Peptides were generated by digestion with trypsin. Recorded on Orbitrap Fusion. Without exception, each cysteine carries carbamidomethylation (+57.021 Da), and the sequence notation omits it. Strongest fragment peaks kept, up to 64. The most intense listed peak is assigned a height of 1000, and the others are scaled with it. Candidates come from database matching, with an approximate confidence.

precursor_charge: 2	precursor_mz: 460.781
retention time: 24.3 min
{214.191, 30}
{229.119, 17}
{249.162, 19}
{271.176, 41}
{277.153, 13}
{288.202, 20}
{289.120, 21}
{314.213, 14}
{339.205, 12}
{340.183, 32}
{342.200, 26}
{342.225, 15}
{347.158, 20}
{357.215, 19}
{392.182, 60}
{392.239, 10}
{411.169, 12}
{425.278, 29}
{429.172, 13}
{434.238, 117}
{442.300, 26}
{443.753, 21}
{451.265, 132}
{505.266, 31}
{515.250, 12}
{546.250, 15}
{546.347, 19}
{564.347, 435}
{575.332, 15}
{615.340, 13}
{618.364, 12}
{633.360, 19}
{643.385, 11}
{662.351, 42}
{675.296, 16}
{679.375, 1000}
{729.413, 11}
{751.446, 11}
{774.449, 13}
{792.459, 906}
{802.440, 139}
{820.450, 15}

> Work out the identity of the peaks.
y2 +LR (288.20) | y3 +Y (451.27) | y4 +I (564.35) | y5 +D (679.38) | y6 +L (792.46) | b3 +KLD (357.22) | b5 +IY (633.36) | y2-NH3 (271.18) | y3-NH3 (434.24) | y5-NH3 (662.35) | y6-H2O (774.45) | b3-H2O (339.21) | b3-NH3 (340.18) | b6-NH3 (729.41) | a2 (214.19) | int. LD (229.12) | int. IY (277.15) | int. LDI (342.20) | int. DIY (392.18) | int. LDIY (505.27)

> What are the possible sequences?
KLDIYLR, probability 0.99